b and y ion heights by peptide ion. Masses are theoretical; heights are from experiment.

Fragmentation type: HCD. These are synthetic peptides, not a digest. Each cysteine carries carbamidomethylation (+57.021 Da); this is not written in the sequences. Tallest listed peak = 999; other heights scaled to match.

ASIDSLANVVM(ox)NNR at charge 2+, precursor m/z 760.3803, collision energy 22
1345.642, 20 <b13>
1248.600, 240 <y11>
1231.599, 40 <b12>
1133.573, 220 <y10>
1117.556, 60 <b11>
1046.541, 220 <y9>
970.520, 120 <b10>
933.457, 999 <y8>
871.452, 290 <b9>
862.420, 749 <y7>
772.384, 80 <b8>
748.377, 250 <y6>
724.862, 20 <y13 2+>
681.346, 150 <y12 2+>
658.341, 160 <b7>
649.309, 809 <y5>
624.804, 50 <y11 2+>
587.304, 180 <b6>
567.290, 20 <y10 2+>
550.240, 410 <y4>
474.219, 100 <b5>
467.232, 10 <y8 2+>
403.205, 180 <y3>
387.187, 190 <b4>
289.162, 90 <y2>
272.160, 10 <b3>
175.119, 70 <y1>
159.076, 40 <b2>

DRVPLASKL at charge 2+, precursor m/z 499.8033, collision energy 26
867.505, 110 <b8>
739.410, 999 <b7>
727.471, 20 <y7>
652.378, 719 <b6>
628.403, 60 <y6>
581.341, 200 <b5>
442.290, 260 <y8 2+>
434.256, 110 <b8 2+>
418.266, 60 <y4>
371.204, 90 <b3>
370.208, 20 <b7 2+>
347.229, 120 <y3>
272.135, 30 <b2>
260.197, 200 <y2>
132.102, 40 <y1>

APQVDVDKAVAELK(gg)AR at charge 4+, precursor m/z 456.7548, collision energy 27
1223.627, 20 <b12>
1023.547, 20 <b10>
971.563, 40 <y8>
924.479, 60 <b9>
900.526, 40 <y7>
853.441, 50 <b8>
801.458, 160 <y6>
764.428, 90 <y13 2+>
730.421, 140 <y5>
725.346, 70 <b7>
714.894, 140 <y12 2+>
668.859, 70 <b13 2+>
657.380, 40 <y11 2+>
612.317, 160 <b12 2+>
610.320, 100 <b6>
607.846, 70 <y10 2+>
601.378, 380 <y4>
584.992, 300 <y15 3+>
550.633, 20 <b15 3+>
550.333, 50 <y9 2+>
547.796, 110 <b11 2+>
526.954, 20 <b14 3+>
512.277, 180 <b10 2+>
511.251, 120 <b5>
509.954, 30 <y13 3+>
488.294, 999 <y3>
486.285, 30 <y8 2+>
462.743, 120 <b9 2+>
450.767, 30 <y7 2+>
438.589, 20 <y11 3+>
427.224, 80 <b8 2+>
401.233, 60 <y6 2+>
396.224, 90 <b4>
367.224, 20 <y9 3+>
365.714, 20 <y5 2+>
301.193, 280 <y4 2+>
297.156, 50 <b3>
246.156, 729 <y2>
244.651, 120 <y3 2+>
175.119, 150 <y1>
169.097, 160 <b2>

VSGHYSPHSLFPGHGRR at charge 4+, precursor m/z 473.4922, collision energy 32
755.887, 689 <y13 2+>
728.336, 40 <b7>
679.375, 100 <y6>
674.355, 519 <y12 2+>
630.839, 480 <y11 2+>
597.964, 480 <y16 3+>
582.322, 280 <y5>
568.954, 200 <y15 3+>
549.947, 370 <y14 3+>
533.259, 30 <b10 2+>
513.783, 999 <y9 2+>
504.260, 140 <y13 3+>
476.717, 50 <b9 2+>
470.267, 190 <y8 2+>
456.223, 60 <b13 3+>
449.906, 50 <y12 3+>
433.201, 50 <b8 2+>
420.895, 180 <y11 3+>
413.725, 160 <y7 2+>
388.544, 120 <y10 3+>
388.242, 40 <y3>
340.191, 210 <y6 2+>
263.154, 40 <y4 2+>
187.108, 100 <b2>
175.119, 290 <y1>
130.085, 120 <y3 3+>

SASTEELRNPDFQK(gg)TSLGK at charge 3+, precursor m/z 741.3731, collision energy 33
1347.618, 50 <b12>
1234.643, 110 <y10>
1200.549, 200 <b11>
1137.590, 100 <y9>
1068.040, 40 <y18 2+>
1032.521, 939 <y17 2+>
1022.563, 320 <y8>
989.005, 480 <y16 2+>
988.469, 190 <b9>
938.482, 569 <y15 2+>
875.495, 240 <y7>
873.960, 490 <y14 2+>
809.439, 340 <y13 2+>
752.897, 230 <y12 2+>
747.436, 420 <y6>
718.325, 40 <b7>
617.825, 150 <y10 2+>
511.785, 90 <y8 2+>
505.298, 490 <y5>
404.250, 410 <y4>
317.218, 300 <y3>
246.108, 200 <b3>
204.134, 609 <y2>
159.076, 999 <b2>
147.113, 130 <y1>

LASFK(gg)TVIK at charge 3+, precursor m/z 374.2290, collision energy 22
861.483, 130 <b7>
849.519, 190 <y6>
762.414, 70 <b6>
702.451, 589 <y5>
504.298, 749 <y8 2+>
468.779, 999 <y7 2+>
460.313, 529 <y4>
425.263, 420 <y6 2+>
359.265, 170 <y3>
351.729, 60 <y5 2+>
272.160, 90 <b3>
260.197, 380 <y2>
185.128, 619 <b2>
147.113, 609 <y1>

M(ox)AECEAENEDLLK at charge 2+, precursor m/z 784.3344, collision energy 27
1420.626, 120 <y12>
1349.589, 539 <y11>
1308.472, 50 <b11>
1220.546, 939 <y10>
1195.388, 70 <b10>
1080.361, 30 <b9>
1060.516, 480 <y9>
951.318, 20 <b8>
931.473, 829 <y8>
860.436, 440 <y7>
837.275, 70 <b7>
731.393, 350 <y6>
708.233, 110 <b6>
675.298, 80 <y11 2+>
637.196, 170 <b5>
617.350, 120 <y5>
610.777, 110 <y10 2+>
508.153, 150 <b4>
488.308, 170 <y4>
373.281, 120 <y3>
348.122, 709 <b3>
260.197, 220 <y2>
219.080, 999 <b2>
147.113, 220 <y1>

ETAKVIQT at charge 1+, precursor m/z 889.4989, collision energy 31
770.441, 120 <b7>
659.409, 70 <y6>
642.382, 370 <b6>
588.372, 60 <y5>
529.298, 999 <b5>
430.230, 370 <b4>
302.135, 100 <b3>
231.098, 90 <b2>

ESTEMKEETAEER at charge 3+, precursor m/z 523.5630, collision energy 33
1122.510, 30 <y9>
991.469, 110 <y8>
863.374, 519 <y7>
835.350, 50 <b7>
734.332, 410 <y6>
720.320, 170 <y12 2+>
676.804, 290 <y11 2+>
626.280, 150 <y10 2+>
605.289, 779 <y5>
561.758, 470 <y9 2+>
504.241, 999 <y4>
496.238, 519 <y8 2+>
433.204, 789 <y3>
318.130, 50 <b3>
304.162, 440 <y2>
303.148, 70 <y5 2+>
252.624, 100 <y4 2+>
217.082, 110 <b2>
175.119, 400 <y1>

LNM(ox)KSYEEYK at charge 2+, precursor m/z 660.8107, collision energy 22
1174.509, 133 <b9>
1093.487, 166 <y8>
1011.445, 433 <b8>
946.452, 300 <y7>
882.403, 133 <b7>
818.357, 500 <y6>
753.360, 67 <b6>
731.325, 133 <y5>
604.269, 866 <y9 2+>
590.297, 67 <b5>
587.758, 67 <b9 2+>
568.261, 100 <y4>
547.247, 633 <y8 2+>
506.226, 33 <b8 2+>
503.265, 133 <b4>
439.219, 200 <y3>
375.170, 233 <b3>
310.176, 999 <y2>
228.134, 233 <b2>
147.113, 266 <y1>